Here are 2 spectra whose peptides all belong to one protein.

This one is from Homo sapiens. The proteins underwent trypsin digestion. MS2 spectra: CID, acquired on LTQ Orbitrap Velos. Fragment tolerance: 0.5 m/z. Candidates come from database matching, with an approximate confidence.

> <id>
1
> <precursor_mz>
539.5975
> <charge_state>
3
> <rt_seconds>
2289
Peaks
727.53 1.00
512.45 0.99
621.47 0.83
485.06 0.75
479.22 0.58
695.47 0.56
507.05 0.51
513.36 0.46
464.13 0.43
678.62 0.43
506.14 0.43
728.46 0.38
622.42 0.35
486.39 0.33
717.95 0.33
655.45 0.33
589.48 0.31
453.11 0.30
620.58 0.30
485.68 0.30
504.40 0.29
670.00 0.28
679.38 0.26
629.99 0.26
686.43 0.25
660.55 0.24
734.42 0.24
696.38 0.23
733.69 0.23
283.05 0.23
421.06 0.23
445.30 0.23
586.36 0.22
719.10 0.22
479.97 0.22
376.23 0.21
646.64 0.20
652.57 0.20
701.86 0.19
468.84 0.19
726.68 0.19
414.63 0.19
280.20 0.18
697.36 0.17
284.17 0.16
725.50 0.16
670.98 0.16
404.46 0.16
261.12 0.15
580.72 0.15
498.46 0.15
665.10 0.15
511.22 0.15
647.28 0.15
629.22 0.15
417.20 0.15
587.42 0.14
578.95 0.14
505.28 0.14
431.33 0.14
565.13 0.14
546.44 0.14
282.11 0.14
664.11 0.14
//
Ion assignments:
  445.30 y3 +FFK(+4)
  479.22 y7++
  621.47 y9++ +HM(ox)
  453.11 y10+++ +D
  727.53 y11++ +P
  261.12 b2 +YP
  376.23 b3 +D
  660.55 b10++
Sequence: YPDHM(ox)K(+4)QHDFFK(+4) (confidence 0.99)

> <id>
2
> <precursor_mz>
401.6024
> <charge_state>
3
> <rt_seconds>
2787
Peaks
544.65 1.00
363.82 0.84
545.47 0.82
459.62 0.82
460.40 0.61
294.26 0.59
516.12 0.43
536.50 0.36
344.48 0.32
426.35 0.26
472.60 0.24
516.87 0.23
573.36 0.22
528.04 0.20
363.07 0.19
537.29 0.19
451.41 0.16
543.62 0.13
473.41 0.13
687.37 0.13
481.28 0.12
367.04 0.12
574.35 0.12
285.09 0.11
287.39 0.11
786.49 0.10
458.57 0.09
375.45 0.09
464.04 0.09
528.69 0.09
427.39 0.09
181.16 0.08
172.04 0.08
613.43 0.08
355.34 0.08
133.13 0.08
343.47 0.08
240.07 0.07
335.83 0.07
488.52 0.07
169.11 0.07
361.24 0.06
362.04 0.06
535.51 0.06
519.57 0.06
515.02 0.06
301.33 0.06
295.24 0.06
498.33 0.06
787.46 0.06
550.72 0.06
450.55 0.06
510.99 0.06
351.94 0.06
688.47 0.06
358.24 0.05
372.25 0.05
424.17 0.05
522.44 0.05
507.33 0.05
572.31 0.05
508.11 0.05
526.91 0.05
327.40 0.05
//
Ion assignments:
  181.16 y1 +R(+6)
  294.26 y2 +I
  426.35 y3 +K(+4)
  573.36 y4 +F
  287.39 y4++
  687.37 y5 +N
  344.48 y5++
  786.49 y6 +V
  459.62 y7++ +K(+4)
  544.65 y9++ +GI
  363.82 y9+++
  172.04 b2 +NG
  285.09 b3 +I
  498.33 b5-H2O
  516.12 y8++ or b5
  427.39 y3 isotope
  688.47 y5 isotope
  787.46 y6 isotope
Sequence: NGIK(+4)VNFK(+4)IR(+6) (confidence 0.99)

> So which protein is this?
Green fluorescent protein (GFP, P42212, Aequorea victoria).

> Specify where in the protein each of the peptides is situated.
YPDHMKQHDFFK (74-85), NGIKVNFKIR (159-168).

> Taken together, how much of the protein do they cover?
The peptides include 22 of the 238 residues of the protein (9%).